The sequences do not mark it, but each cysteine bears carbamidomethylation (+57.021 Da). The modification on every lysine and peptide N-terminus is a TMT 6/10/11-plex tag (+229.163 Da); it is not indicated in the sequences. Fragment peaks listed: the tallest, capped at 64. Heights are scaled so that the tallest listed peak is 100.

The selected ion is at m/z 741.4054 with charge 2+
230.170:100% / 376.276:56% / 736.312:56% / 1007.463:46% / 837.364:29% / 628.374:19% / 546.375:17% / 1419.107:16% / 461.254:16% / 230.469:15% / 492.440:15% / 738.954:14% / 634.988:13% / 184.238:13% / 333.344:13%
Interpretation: GSSCDTVAVK
How sure: 99%
Share of listed intensity explained: 73%; Backbone bonds with an ion: 6 of 9; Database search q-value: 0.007; Protein match: Vascular endothelial growth factor receptor 3 (FLT4, P35916); Order taken from the database: G1-S3, C4-D5
Matched peaks: tag ion at 230.17, y1 at 376.28, b3 at 461.25, y3 at 546.38, b5 at 736.31, b6 at 837.36, b8 at 1007.46

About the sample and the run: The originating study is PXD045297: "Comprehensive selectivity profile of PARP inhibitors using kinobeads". Sample from Homo sapiens. Sample conditions: material: lysate mix of HEK293, K-562, HepG2 cells and placenta; method: kinobeads pull-down, TMT labelled. enzyme=trypsin.